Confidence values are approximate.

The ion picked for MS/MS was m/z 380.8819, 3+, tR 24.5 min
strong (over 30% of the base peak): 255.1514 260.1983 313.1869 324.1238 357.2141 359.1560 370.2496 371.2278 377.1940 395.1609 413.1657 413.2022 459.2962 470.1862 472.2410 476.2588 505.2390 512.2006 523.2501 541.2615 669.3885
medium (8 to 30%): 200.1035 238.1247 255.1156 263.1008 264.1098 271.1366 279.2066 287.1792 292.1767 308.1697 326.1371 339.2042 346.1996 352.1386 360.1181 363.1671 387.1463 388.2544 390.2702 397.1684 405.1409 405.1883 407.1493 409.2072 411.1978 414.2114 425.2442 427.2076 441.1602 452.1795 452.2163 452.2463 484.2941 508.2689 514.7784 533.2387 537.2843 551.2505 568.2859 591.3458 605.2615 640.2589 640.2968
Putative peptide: LKDDE[-18.0106]VAQLK (confidence 0.80)
Peak annotations:
260.1983 → y2
388.2544 → y3
459.2962 → y4
669.3885 → y6
357.2141 → b3
472.2410 → b4
377.1940 → b7++
371.2278 → y3-NH3
339.2042 → b3-H2O
313.1869 → internal-AQL
326.1371 → internal-DE[-18.0106]V
359.1560 → internal-KDD
441.1602 → internal-DDE[-18.0106]V
470.1862 → internal-KDDE[-18.0106]

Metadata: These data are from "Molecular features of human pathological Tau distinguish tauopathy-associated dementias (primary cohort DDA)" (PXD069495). Biological source: Homo sapiens. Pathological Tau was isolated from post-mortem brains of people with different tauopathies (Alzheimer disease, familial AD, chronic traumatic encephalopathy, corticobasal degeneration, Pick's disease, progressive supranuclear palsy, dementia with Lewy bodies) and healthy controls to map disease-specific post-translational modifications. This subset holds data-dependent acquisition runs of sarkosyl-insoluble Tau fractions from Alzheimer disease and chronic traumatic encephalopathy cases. Sample conditions: material: cerebral cortex; clinical group: Alzheimer disease; extract: sarkosyl-insoluble fraction. The peptides result from digestion with trypsin. Instrument: timsTOF Pro.